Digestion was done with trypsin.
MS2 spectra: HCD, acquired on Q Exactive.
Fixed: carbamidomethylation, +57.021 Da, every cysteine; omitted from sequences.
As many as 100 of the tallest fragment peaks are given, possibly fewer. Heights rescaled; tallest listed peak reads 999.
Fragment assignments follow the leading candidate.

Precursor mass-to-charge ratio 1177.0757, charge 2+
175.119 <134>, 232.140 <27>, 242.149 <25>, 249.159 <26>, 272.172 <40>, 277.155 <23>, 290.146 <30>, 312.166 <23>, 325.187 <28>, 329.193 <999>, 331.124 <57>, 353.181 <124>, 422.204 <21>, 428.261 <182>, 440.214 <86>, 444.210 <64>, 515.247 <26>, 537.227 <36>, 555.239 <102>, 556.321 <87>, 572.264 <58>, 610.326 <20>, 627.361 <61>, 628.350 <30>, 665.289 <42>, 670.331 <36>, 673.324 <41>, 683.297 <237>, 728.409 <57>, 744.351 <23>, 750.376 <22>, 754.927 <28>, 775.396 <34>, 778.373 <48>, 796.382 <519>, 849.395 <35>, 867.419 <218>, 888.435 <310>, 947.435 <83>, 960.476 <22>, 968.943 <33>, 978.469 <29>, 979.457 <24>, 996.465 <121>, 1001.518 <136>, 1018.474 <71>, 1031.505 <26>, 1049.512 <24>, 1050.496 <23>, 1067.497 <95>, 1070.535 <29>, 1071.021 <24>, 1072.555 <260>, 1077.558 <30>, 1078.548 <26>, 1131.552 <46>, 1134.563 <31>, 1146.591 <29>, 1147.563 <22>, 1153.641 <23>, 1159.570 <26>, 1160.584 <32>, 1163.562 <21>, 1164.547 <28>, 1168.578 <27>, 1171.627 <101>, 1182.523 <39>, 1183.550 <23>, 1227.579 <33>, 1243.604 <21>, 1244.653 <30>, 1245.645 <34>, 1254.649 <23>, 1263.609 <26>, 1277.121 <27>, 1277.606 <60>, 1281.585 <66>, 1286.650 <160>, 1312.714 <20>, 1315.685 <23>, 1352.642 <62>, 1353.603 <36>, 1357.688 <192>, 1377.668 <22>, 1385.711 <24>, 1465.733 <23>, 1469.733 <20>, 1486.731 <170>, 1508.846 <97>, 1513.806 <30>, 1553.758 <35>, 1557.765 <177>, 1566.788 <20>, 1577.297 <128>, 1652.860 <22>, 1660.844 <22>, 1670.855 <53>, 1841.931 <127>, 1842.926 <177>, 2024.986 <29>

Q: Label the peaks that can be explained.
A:
| m/z | ion |
|---|---|
| 175.119 | y1+ |
| 232.140 | y2+ |
| 242.149 | internal-QL |
| 312.166 | y3-NH3+ |
| 325.187 | a3+ |
| 329.193 | y3+ |
| 331.124 | internal-SDQ |
| 353.181 | b3+ |
| 422.204 | b4-H2O+ |
| 428.261 | y4+ |
| 440.214 | b4+ |
| 444.210 | internal-QLSD |
| 537.227 | b5-H2O+ |
| 555.239 | b5+ |
| 556.321 | y5+ |
| 610.326 | y6-NH3+ |
| 627.361 | y6+ |
| 665.289 | b6-H2O+ |
| 683.297 | b6+ |
| 728.409 | y7+ |
| 778.373 | b7-H2O+ |
| 796.382 | b7+ |
| 867.419 | b8+ |
| 888.435 | y8+ |
| 996.465 | b9+ |
| 1001.518 | y9+ |
| 1067.497 | b10+ |
| 1072.555 | y10+ |
| 1171.627 | y11+ |
| 1182.523 | b11+ |
| 1281.585 | b12+ |
| 1286.650 | y12+ |
| 1352.642 | b13+ |
| 1357.688 | y13+ |
| 1486.731 | y14+ |
| 1557.765 | y15+ |
| 1670.855 | y16+ |

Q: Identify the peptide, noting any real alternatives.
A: (pyro)-QQLSDQLAEADVAICTAQVPGR
Probability: 99%
Lower-ranked matches: none found

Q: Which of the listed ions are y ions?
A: y1, y2, y3, y4, y5, y6, y7, y8, y9, y10, y11, y12, y13, y14, y15 and y16.